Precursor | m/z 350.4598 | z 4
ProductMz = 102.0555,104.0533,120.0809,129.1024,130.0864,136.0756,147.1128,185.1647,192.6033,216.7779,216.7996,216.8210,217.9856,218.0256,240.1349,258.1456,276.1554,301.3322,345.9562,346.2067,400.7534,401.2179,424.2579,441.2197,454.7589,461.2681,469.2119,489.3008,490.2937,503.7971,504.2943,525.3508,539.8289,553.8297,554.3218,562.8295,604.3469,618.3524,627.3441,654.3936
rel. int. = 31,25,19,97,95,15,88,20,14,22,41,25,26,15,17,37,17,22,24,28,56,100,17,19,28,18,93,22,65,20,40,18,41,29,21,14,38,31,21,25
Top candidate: QGRSGLIRGVVEK
Match probability: 0.90
Next best: none close
Formula: C59H107N21O18
Bonds covered: 4 of 12
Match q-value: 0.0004
Measured neutral mass: 1397.810 Da
Order not shown by the fragments: G2-L6, I7-V11
Ions assigned:
| m/z | ion |
|---|---|
| 102.06 | imm E |
| 129.10 | y1-H2O |
| 130.09 | y1-NH3 |
| 147.11 | y1 |
| 258.15 | y2-H2O |
| 276.16 | y2 |
| 345.96 | prec-H2O++++ |
| 346.21 | prec-NH3++++ |
| 400.75 | y7++ |
| 424.26 | y12+++ |
| 454.76 | b9-NH3++ |
| 469.21 | b5-NH3 |
| 503.80 | b10-H2O++ |
| 504.29 | b10-NH3++ |
| 553.83 | b11-NH3++ |
| 618.35 | b12-NH3++ |

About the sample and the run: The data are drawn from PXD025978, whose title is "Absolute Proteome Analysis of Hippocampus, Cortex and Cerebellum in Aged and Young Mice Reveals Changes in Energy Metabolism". Origin (species): Mus musculus. Recorded for this sample: strain: C57BL/10J; extract: SDS lysate, MED FASP LysC and trypsin digest. Protease for the digest: trypsin. The fragmentation method was HCD, and the measurements were made on Q Exactive HF.